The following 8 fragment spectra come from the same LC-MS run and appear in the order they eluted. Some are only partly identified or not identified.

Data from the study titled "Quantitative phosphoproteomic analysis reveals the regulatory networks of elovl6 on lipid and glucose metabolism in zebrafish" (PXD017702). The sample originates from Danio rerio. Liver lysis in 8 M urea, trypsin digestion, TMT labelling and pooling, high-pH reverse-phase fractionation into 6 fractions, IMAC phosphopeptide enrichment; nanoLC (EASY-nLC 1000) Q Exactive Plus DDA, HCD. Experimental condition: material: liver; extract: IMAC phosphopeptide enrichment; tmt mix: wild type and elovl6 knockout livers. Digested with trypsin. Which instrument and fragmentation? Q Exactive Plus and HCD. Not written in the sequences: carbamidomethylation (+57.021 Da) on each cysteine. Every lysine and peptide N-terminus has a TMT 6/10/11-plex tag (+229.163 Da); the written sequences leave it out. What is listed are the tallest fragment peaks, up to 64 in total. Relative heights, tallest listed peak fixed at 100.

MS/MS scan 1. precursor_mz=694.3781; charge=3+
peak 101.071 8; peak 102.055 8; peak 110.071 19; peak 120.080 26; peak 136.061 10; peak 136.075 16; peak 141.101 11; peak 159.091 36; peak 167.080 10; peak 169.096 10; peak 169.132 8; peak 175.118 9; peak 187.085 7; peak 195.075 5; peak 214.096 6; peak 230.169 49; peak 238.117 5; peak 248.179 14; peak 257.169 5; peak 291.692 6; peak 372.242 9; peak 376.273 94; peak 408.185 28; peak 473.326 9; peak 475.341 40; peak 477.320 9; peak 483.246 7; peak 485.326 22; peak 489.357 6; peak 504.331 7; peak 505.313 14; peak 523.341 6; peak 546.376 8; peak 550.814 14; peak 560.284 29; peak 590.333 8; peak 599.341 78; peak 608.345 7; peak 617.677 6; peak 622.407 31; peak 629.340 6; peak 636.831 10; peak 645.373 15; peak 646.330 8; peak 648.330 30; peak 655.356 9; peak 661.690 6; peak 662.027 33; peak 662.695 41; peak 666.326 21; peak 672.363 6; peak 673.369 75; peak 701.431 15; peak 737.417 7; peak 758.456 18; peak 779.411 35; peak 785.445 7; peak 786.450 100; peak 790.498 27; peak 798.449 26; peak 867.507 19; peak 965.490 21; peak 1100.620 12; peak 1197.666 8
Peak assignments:
y1	376.273
y2	475.341
y3	622.407
y5	790.498
y10 2+	648.330
b3	560.284
b4	673.369
b5	786.450
y9-H3PO4	1100.620
y9-H3PO4 2+	550.814
y10-H3PO4	1197.666
y10-H3PO4 2+	599.341
b4-H2O	655.356
a4	645.373
a5	758.456
internal-PA-CO	141.101
internal-PA	169.096
imm F	120.080
whole tag	230.169
Suggested sequence: DNTLLPPSGS[Phospho]PAFVK
Est. probability: 80%
Close rivals: DNTLLPPS[Phospho]GSPAFVK, probability 20%
The site of the modification is ambiguous.

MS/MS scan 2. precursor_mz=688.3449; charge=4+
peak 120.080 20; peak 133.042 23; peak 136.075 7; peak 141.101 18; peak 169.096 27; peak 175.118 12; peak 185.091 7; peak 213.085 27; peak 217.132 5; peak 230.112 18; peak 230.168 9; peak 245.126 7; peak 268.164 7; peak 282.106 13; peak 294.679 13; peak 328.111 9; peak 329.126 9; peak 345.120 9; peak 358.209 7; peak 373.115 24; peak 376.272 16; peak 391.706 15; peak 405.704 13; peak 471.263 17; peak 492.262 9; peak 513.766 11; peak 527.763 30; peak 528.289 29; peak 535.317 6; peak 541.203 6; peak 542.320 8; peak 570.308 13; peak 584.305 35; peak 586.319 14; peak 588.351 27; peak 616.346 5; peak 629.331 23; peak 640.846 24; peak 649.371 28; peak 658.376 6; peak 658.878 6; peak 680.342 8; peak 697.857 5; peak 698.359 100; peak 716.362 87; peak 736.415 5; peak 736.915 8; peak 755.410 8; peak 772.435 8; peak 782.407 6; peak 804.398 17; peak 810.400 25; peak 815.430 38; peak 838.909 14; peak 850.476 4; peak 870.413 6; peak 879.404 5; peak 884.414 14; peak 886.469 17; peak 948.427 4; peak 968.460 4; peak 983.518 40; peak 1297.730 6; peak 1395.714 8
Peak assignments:
y1	175.118
y4	471.263
y5	528.289
y6	629.331
y7	716.362
y8	815.430
y9	886.469
y10	983.518
y10 2+	492.262
b5	810.400
b5 2+	405.704
b7 2+	527.763
b8 2+	584.305
b9 2+	640.846
b10	1395.714
b10 2+	698.359
b12 2+	804.398
b13 2+	884.414
b15 2+	968.460
b3-H3PO4	542.320
b8-H3PO4 2+	535.317
b10-H3PO4	1297.730
b10-H3PO4 2+	649.371
b12-H3PO4 2+	755.410
a5	782.407
internal-PA-CO	141.101
internal-PA	169.096
internal-DP-CO	185.091
internal-DP	213.085
internal-PF-CO	217.132
internal-PF	245.126
internal-GLP	268.164
internal-DPD	328.111
internal-CPA	329.126
internal-LPF	358.209
internal-PDC	373.115
internal-PDCPA	541.203
internal-PFLLD	586.319
imm F	120.080
imm C(cam)	133.042
whole tag	230.168
Suggested sequence: RSS[Phospho]GLPFLLDPDCPAVSTGPAQR
Est. probability: 60%
Close rivals: RS[Phospho]SGLPFLLDPDCPAVSTGPAQR, probability 40%
The site of the modification is ambiguous.

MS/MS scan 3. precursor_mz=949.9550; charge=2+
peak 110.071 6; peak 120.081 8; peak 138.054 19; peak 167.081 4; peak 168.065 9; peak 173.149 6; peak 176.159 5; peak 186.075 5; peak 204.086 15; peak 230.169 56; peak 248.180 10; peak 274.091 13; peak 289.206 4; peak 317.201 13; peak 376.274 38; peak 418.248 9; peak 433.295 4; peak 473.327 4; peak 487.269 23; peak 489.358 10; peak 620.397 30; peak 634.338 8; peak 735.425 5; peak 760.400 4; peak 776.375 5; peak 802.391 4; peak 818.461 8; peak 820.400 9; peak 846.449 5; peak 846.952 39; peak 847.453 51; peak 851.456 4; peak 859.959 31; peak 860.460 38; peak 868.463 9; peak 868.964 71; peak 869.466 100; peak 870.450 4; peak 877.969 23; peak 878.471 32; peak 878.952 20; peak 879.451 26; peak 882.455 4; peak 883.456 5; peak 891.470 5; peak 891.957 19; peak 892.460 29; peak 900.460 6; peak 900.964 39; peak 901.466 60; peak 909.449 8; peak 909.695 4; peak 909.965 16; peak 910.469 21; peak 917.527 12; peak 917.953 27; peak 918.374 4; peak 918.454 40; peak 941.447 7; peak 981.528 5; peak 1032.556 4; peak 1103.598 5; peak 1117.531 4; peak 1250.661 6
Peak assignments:
y1	376.274
y2	489.358
y3	620.397
y4	735.425
y5	882.455
y6	981.528
b1	317.201
b2	418.248
b6	918.374
y5-CH4SO	818.461
y6-CH4SO	917.527
y7-CH4SO	1032.556
y8-CH4SO	1103.598
y9-CH4SO	1250.661
b3-H3PO4	487.269
b4-H3PO4	634.338
b6-H3PO4	820.400
a1	289.206
p-H3PO4 2+	900.964
p-CH4SO 2+	917.953
p-NH3 2+	941.447
imm F	120.081
whole tag	230.169
p-H3PO4 2+ isotope	901.466
p-CH4SO 2+ isotope	918.454
Suggested sequence: STS[Phospho]FADVM[Oxidation]DMLK
Est. probability: 98%
Close rivals: n/a

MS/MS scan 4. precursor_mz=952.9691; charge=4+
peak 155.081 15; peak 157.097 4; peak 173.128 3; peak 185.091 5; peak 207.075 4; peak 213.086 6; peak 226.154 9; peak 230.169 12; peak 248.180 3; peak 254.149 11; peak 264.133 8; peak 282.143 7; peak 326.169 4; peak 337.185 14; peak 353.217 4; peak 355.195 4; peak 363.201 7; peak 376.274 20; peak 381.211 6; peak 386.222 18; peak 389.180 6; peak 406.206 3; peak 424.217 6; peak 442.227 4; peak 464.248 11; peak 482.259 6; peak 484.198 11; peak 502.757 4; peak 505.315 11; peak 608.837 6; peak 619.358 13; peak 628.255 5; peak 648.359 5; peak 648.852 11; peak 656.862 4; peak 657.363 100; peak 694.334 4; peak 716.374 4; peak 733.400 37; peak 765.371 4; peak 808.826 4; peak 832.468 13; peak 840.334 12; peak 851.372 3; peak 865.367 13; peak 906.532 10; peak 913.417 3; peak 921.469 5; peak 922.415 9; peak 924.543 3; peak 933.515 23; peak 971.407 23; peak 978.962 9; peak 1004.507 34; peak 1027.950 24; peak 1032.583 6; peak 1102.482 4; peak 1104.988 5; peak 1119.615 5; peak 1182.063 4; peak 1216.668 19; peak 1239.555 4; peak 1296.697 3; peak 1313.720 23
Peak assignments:
y1	376.274
y2	505.315
y3	619.358
y4	733.400
y5	832.468
y6	933.515
y7	1032.583
y8	1119.615
y9	1216.668
y9 2+	608.837
y10	1313.720
y10 2+	657.363
b2	484.198
b4	694.334
b5	765.371
b6	921.469
b7	1102.482
b11 2+	808.826
b12 2+	865.367
b14 2+	971.407
b15 2+	1027.950
b17 2+	1104.988
y4-NH3	716.374
y10-NH3	1296.697
y10-H2O 2+	648.359
y10-NH3 2+	648.852
b2-H3PO4	386.222
b7-H3PO4	1004.507
b7-H3PO4 2+	502.757
b14-H3PO4 2+	922.415
b15-H3PO4 2+	978.962
b20-H2O 2+	1239.555
internal-PG	155.081
internal-GV	157.097
internal-SP	185.091
internal-PD	213.086
internal-PGV	254.149
internal-SPP-H2O	264.133
internal-SPP	282.143
internal-LPD	326.169
internal-PGVT	355.195
internal-PPSV	381.211
internal-PGVTS	442.227
internal-PPSVT	482.259
internal-PPCCL	628.255
whole tag	230.169
Suggested sequence: SS[Phospho]PLART[Phospho]PPCCLPDIPGVTSPPSVTVNNEK
Est. probability: 75%
Close rivals: S[Phospho]SPLART[Phospho]PPCCLPDIPGVTSPPSVTVNNEK, probability 25%
The site of the modification is ambiguous.

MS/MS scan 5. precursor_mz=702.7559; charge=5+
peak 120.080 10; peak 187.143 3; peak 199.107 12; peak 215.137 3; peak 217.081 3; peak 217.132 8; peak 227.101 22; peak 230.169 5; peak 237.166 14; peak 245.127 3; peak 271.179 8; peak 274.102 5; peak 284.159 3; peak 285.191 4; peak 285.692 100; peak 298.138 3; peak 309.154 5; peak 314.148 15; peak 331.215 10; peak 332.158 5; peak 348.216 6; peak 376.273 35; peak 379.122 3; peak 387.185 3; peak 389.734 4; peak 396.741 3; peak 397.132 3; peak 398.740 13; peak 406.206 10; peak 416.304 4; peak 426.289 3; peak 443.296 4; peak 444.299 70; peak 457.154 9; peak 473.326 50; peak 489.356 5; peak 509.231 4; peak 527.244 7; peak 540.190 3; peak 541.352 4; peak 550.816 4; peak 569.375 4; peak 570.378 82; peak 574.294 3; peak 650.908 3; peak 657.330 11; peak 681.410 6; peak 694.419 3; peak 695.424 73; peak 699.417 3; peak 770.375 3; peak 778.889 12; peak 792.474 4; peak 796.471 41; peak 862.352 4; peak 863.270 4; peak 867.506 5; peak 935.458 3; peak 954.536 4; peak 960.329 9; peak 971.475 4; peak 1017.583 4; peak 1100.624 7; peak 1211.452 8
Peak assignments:
y1	376.273
y2	473.326
y2 2+	237.166
y3	570.378
y3 2+	285.692
y4	699.417
y5	796.471
y5 2+	398.740
y6	867.506
y7	954.536
b1	331.215
b2	444.299
b3	541.352
b5	695.424
b6	792.474
b8	1017.583
y4-H2O	681.410
y5-H2O 2+	389.734
b2-H2O	426.289
b9-H3PO4	1100.624
a2	416.304
internal-TL-CO	187.143
internal-PE-CO	199.107
internal-TL	215.137
internal-DT	217.081
internal-PF-CO	217.132
internal-PE	227.101
internal-PF	245.127
internal-GDT	274.102
internal-APE	298.138
internal-PFS-H2O	314.148
internal-PFS	332.158
internal-LGDT	387.185
internal-PDED	457.154
internal-PPGPPQ	574.294
imm F	120.080
whole tag	230.169
Suggested sequence: TIPPGPPQT[Phospho]PDEDPFSALGDTLSAPEPPK
Est. probability: 98%
Close rivals: n/a

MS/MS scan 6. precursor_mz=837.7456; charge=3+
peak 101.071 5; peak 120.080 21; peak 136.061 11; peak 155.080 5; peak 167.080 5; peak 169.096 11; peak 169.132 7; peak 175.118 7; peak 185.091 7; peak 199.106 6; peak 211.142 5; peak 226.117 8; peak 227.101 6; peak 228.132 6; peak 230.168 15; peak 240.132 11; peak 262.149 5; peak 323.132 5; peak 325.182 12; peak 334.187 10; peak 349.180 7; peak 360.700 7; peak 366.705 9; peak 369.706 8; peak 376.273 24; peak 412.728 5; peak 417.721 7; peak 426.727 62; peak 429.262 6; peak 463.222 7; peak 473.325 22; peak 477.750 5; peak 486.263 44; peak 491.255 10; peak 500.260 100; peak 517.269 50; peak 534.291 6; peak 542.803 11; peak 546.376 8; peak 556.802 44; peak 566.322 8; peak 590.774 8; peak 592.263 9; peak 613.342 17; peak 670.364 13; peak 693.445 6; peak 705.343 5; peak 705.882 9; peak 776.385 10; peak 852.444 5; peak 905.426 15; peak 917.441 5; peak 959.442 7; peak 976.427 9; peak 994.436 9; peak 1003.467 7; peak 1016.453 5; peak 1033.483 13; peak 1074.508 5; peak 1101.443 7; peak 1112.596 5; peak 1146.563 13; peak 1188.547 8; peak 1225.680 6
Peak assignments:
y1	175.118
y2	262.149
y3	349.180
y5	517.269
y11	1101.443
b3	429.262
b4	566.322
b5 2+	334.187
b6 2+	369.706
b7	852.444
b7 2+	426.727
b8 2+	500.260
b9	1112.596
b9 2+	556.802
b10	1225.680
b10 2+	613.342
b11 2+	670.364
b12 2+	705.882
y11-H3PO4	1003.467
y12-H3PO4	1074.508
y13-H3PO4	1188.547
b5-H2O 2+	325.182
b6-H2O 2+	360.700
b7-H2O 2+	417.721
b8-H2O 2+	491.255
internal-PA	169.096
internal-LN	228.132
imm F	120.080
whole tag	230.168
Suggested sequence: GAAHTANFLLNASGGTTT[Phospho]PASSR
Est. probability: 65%
Close rivals: GAAHTANFLLNASGGTT[Phospho]TPASSR, probability 10%; GAAHTANFLLNASGGT[Phospho]TTPASSR, probability 10%; GAAHTANFLLNAS[Phospho]GGTTTPASSR, probability 10%
The site of the modification is ambiguous.

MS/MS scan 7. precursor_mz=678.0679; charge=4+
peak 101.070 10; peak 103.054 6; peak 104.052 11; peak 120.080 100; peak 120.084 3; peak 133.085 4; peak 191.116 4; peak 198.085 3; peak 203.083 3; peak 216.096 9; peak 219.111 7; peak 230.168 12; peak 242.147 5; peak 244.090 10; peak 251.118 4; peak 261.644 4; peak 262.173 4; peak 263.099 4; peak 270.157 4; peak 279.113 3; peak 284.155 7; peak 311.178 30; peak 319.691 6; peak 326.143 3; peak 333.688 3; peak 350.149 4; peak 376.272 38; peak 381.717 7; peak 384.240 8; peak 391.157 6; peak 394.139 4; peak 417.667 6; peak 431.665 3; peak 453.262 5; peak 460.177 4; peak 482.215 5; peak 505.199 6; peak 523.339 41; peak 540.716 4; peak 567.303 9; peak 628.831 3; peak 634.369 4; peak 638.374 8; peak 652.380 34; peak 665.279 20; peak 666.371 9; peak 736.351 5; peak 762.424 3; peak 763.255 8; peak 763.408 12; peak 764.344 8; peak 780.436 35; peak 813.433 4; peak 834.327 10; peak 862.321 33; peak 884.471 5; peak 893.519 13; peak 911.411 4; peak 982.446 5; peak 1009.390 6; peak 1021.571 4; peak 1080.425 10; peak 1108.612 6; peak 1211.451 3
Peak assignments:
y1	376.272
y2	523.339
y2 2+	262.173
y3	652.380
y4	780.436
y5	893.519
y6	1021.571
y7	1108.612
b2	482.215
b4	763.255
b5	862.321
b6	1009.390
b7	1080.425
y3-H2O	634.369
y4-H2O	762.424
y4-NH3	763.408
y4-H2O 2+	381.717
b2-H3PO4	384.240
b4-H3PO4	665.279
b5-H3PO4	764.344
b6-H3PO4	911.411
b7-H3PO4	982.446
a5	834.327
internal-FA-CO	191.116
internal-QS-H2O	198.085
internal-AM	203.083
internal-QS	216.096
internal-FA	219.111
internal-QI	242.147
internal-DQ	244.090
internal-MF-CO	251.118
internal-FD	263.099
internal-MF	279.113
internal-FAM	350.149
internal-FDQ	391.157
internal-MFD	394.139
imm Q	101.070
imm M	104.052
imm F	120.080
whole tag	230.168
Suggested sequence: AT[Phospho]S[Phospho]NVFAMFDQSQIQEFK
Est. probability: 99%
Close rivals: n/a

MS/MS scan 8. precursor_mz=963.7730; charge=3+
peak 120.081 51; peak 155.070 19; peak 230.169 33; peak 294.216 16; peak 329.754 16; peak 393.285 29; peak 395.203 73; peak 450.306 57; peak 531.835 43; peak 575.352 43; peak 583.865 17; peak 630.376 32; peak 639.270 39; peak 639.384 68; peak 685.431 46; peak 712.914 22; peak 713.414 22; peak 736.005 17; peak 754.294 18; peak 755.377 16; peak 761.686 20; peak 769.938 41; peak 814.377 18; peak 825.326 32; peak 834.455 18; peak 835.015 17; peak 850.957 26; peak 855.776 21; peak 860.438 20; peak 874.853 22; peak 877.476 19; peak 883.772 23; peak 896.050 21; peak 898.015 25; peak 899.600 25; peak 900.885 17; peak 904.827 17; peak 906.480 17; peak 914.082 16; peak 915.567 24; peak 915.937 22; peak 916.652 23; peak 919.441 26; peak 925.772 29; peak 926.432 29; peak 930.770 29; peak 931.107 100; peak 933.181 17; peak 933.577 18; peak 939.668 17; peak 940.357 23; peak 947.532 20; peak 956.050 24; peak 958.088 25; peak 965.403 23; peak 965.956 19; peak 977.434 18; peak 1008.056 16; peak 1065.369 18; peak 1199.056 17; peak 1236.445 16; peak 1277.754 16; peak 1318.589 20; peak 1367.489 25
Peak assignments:
y3	395.203
y5	639.270
y6	754.294
y7	825.326
y8	940.357
b1 2+	294.216
b3 2+	393.285
b4	899.600
b4 2+	450.306
b5 2+	531.835
b6 2+	575.352
b7	1277.754
b7 2+	639.384
b8 2+	712.914
b9 2+	769.938
b10 2+	834.455
y12-H3PO4	1367.489
b7-H2O 2+	630.376
b17-H3PO4 2+	1199.056
p-H3PO4 3+	931.107
p-NH3 3+	958.088
imm F	120.081
whole tag	230.169
b8 2+ isotope	713.414
Suggested sequence: KVVNYSQFNES[Phospho]DDADEDYGR
Est. probability: 99%
Close rivals: n/a